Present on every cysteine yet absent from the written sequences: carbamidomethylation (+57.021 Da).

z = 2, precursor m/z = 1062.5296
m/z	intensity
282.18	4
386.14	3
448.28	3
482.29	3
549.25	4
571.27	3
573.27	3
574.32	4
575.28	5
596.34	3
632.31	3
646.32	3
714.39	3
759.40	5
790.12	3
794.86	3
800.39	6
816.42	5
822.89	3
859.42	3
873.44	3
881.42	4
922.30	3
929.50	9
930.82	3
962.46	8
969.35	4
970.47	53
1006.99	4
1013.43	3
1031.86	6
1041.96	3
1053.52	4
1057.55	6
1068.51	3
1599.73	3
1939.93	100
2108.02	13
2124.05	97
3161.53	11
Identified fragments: b3 282.18; b5 482.29; y5 574.32; int(PLSNY) 575.28; b6 596.34; b7 759.40; b8 816.42; y7 881.42; b9 929.50; y16²⁺ 970.47; prec-H2O²⁺ 1053.52; b10 1057.55; y16 1939.93; prec 2124.05
What it could be:
1. IAPLSNYGLQWCFEQLGK - confident
Modified residues: only the fixed ones; Elemental formula: C98H146N24O27S; Mass error: -3.0 ppm; Matched intensity: 74%; Cleavages seen: 10 of 17; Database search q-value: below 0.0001; Taxon: Bos taurus

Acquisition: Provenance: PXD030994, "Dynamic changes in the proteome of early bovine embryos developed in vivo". The sample is from Bos taurus. Sample details: strain: Holstein (donor dams); material: pooled embryos; setting: developed in vivo; time: 8-12 cell stage. Digestion: trypsin. Instrument | timsTOF Pro.